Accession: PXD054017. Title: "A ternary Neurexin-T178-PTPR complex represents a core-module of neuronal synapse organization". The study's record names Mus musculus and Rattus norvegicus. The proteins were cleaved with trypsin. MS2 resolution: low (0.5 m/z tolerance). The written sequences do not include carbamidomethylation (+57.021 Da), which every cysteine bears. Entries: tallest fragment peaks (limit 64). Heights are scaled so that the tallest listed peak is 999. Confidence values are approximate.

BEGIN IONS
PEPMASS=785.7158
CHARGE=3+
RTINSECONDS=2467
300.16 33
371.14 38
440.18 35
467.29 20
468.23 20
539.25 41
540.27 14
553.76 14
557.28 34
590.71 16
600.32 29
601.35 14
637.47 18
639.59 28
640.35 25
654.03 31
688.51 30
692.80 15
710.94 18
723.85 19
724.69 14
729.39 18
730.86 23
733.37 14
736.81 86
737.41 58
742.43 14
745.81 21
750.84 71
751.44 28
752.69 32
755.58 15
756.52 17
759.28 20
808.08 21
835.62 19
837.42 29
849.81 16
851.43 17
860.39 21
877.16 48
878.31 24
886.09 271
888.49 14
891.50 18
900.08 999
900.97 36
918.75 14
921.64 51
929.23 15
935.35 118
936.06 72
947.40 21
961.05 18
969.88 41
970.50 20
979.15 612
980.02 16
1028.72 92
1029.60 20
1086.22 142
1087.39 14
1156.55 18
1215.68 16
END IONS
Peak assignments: y6 (600.32), y8 +PY (860.39), y9 +S (947.40), y13 2+ (688.51), y14 2+ +P (736.81), y18 2+ (900.08), y19 2+ +A (935.35), y20 2+ +S (979.15), y21 2+ +V (1028.72), y22 2+ +D (1086.22), b3 +LAD (300.16), b6 +VSA (557.28), b8-H2O (751.44), y6 isotope (601.35)
Proposed peptides:
- LADVSAPS(fo)GGPPPPHSPYSGPPSR, weak, 60%
- LADVSAPSGGPPPPHS(fo)PYSGPPSR, very weak, 5%